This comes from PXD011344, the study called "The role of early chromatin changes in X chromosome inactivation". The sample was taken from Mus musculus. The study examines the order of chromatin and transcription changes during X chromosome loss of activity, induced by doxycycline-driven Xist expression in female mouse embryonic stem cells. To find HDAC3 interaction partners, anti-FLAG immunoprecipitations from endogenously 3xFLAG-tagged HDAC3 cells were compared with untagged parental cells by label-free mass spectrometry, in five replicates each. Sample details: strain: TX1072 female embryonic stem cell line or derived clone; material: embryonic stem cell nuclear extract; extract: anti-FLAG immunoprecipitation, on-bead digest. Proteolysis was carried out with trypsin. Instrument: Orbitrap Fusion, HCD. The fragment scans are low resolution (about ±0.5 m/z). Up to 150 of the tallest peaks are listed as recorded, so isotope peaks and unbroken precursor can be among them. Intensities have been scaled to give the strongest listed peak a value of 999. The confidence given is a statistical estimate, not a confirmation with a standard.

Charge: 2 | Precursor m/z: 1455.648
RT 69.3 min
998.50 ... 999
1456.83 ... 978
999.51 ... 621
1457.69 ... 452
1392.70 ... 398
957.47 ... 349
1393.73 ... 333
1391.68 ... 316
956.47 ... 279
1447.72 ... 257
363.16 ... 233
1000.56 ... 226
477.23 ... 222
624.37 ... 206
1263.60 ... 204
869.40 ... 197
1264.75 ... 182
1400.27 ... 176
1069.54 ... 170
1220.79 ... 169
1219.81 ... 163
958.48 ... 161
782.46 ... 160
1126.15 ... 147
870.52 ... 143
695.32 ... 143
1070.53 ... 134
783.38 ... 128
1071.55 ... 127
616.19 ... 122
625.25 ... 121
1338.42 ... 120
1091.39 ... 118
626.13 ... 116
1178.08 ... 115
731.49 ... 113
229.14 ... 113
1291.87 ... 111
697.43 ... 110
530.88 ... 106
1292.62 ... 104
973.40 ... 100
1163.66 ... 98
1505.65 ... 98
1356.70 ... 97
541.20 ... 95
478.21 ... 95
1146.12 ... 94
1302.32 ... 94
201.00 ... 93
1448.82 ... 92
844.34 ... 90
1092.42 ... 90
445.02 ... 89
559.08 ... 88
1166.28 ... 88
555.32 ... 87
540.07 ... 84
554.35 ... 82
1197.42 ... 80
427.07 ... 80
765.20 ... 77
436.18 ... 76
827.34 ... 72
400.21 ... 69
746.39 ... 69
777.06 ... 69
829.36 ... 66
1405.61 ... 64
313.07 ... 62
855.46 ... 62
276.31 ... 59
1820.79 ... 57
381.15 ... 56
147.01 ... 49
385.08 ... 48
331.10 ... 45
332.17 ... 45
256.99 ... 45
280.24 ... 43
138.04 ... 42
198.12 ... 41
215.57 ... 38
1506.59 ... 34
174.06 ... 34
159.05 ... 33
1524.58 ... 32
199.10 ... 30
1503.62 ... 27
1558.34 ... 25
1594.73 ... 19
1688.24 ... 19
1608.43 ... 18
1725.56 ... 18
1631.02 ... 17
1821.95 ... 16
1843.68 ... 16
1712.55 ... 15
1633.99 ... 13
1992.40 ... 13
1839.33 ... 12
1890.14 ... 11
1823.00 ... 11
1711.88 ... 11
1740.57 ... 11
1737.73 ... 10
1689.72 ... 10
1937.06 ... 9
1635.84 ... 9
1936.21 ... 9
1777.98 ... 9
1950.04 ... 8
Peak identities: 147.01 (y(1) +K), 276.31 (y(2) +E), 363.16 (y(3) +S), 477.23 (y(4) +N), 624.37 (y(5) +F), 695.32 (y(6) +A), 782.46 (y(7) +S), 869.40 (y(8) +S), 956.47 (y(9) +S), 1069.54 (y(10) +L), 1263.60 (y(12) +GH), 1391.68 (y(14) +GA), 201.00 (b(2) +LS), 1091.39 (b(10)), 313.07 (b(3)-NH3), 427.07 (b(4)-NH3), 541.20 (b(5)-NH3), 844.34 (b(8)-NH3), 159.05 (immonium W), 478.21 (y(4) 13C), 1070.53 (y(10) 13C), 1092.42 (b(10) 13C), 1264.75 (y(12) 13C)
Ranked matches:
1. LSENNCSLDDWEIGAGHLSSSAFNSEK | 0.99
Modified residues: none | Calculated monoisotopic mass: 2909.2774 Da | Backbone bonds with an ion: 14 of 26 | Protein: LIM domain and actin-binding protein 1 (Lima1, Q9ERG0) | Protein's organism: Mus musculus | Neutral mass: 2909.281 Da | Residues the ladder does not order: L1-S2, E3-D10, W11-I13, G14-A15, G16-H17